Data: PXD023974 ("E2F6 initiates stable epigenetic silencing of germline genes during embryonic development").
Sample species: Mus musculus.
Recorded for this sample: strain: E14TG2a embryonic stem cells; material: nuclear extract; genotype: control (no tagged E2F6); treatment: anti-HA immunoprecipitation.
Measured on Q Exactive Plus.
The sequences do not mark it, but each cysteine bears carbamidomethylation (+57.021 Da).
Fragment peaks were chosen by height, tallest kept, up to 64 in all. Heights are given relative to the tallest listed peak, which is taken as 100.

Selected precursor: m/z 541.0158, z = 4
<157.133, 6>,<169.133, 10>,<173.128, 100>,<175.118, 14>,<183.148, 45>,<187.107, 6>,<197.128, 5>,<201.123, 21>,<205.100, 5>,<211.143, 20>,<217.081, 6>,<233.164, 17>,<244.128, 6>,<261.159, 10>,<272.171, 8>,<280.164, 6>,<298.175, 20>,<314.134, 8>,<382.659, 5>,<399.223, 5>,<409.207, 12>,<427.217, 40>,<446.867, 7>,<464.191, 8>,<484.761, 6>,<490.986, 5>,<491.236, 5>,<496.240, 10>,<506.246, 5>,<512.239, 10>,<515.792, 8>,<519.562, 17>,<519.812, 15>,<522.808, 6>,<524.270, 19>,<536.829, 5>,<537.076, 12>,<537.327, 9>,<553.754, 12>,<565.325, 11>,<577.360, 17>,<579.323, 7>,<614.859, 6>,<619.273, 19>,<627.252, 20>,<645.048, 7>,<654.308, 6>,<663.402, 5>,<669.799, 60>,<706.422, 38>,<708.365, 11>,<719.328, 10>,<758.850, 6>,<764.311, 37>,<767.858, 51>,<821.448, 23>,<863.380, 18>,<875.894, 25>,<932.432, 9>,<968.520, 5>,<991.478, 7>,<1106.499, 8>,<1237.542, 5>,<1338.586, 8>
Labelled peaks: a2+ = 173.128 | y10++ = 669.799 | y12++ = 767.858 | int. IP-CO = 183.148 | int. PLSE = 427.217 | y5+ = 764.311 | y14++ = 875.894 | b2+ = 201.123 | int. IP = 211.143 | b3+ = 298.175 | y4+ = 627.252 | int. PLSEP = 524.270 | y9++ = 619.273 | y6+ = 863.380 | y1+ = 175.118 | y8++ = 553.754 | int. PV-CO = 169.133 | y7++ = 496.240 | y12+++ = 512.239 | y11++ = 719.328 | y15++ = 932.432 | y10+ = 1338.586 | y8+ = 1106.499 | y4++ = 314.134 | y3+ = 464.191 | y7+ = 991.478 | y10+++ = 446.867 | int. DK = 244.128 | y16+++ = 654.308 | b3-H2O+ = 280.164 | int. SE = 217.081 | y12-H2O++ = 758.850 | y5++ = 382.659 | y16++++ 13C = 491.236 | y16++++ = 490.986 | int. PV = 197.128 | y9+ = 1237.542
Hits:
- SIPLSEPVTMDKVHYCER (99%)
Modified residues: only the fixed ones | Formula: C93H149N25O30S2 | Calculated monoisotopic mass: 2160.0344 Da | Error: -0.1 ppm | Bond coverage: 14 of 17 | From protein: RNA helicase aquarius (Aqr, Q8CFQ3) | Organism: Mus musculus | Precursor neutral mass: 2160.034 Da